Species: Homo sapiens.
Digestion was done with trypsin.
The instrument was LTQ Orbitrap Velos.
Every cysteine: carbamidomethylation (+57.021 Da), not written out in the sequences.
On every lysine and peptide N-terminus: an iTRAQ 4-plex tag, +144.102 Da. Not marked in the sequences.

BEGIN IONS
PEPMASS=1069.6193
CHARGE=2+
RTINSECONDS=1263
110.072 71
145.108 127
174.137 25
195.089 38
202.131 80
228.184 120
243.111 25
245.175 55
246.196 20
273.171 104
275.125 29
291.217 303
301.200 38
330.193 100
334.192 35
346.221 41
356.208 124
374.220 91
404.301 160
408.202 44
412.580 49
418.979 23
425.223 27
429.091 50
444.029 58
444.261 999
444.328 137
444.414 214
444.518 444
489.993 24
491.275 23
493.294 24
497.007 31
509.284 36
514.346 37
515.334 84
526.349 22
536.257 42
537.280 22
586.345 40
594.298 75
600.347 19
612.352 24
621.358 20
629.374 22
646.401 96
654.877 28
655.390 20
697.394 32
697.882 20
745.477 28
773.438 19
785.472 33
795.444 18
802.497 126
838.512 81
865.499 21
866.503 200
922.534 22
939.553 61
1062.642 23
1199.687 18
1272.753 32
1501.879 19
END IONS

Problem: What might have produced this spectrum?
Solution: GATYGKPVHHGVNQLK (confidence 90%)

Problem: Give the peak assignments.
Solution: 110.072 H immonium | 174.137 a1+ | 202.131 b1+ | 245.175 a2+ | 273.171 b2+ | 291.217 y1+ | 334.192 int PVH | 346.221 a3+ | 356.208 b3-H2O+ | 374.220 b3+ | 404.301 y2+ | 408.202 int HGVN | 493.294 int YGK | 509.284 a4+ | 515.334 y3-NH3+ | 526.349 int GKPV | 537.280 b4+ | 594.298 b5+ | 600.347 b9++ | 629.374 y4-NH3+ | 646.401 y4+ | 697.394 b11++ | 745.477 y5+ | 785.472 y6-NH3+ | 795.444 b13-NH3++ | 802.497 y6+ | 838.512 a6+ | 866.503 b6+ | 922.534 y7-NH3+ | 939.553 y7+ | 1062.642 b8+ | 1199.687 b9+ | 1272.753 y10+

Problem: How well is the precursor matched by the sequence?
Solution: With a calculated m/z of 1069.6134, the error comes to +5.5 ppm.

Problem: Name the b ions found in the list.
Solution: b1, b2, b3, b4, b5, b6, b8, b9 and b11.